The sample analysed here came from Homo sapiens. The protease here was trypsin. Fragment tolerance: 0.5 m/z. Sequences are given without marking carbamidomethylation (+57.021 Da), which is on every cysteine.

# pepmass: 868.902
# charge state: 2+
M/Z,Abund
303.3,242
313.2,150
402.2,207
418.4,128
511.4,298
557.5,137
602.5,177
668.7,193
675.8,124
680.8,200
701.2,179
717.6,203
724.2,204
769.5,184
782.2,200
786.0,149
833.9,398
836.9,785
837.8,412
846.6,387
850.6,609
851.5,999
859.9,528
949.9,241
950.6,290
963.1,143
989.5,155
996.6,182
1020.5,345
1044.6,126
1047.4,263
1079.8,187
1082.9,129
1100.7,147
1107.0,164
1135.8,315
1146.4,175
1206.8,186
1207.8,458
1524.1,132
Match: [Acetyl]-DDEEADAIYAALDKR
Confidence in the match: possible
Runners-up: none in contention
Fragment annotation: 836.9 (y7), 859.9 (parent-H2O++), 837.8 (y7 isotope), 1020.5 (y9), 1135.8 (y10), 303.3 (y2), 949.9 (y8), 402.2 (b3), 724.2 (y13-H2O++), 717.6 (b6), 668.7 (y12++), 1206.8 (y11 or b11), 602.5 (y5 or b5), 418.4 (y3)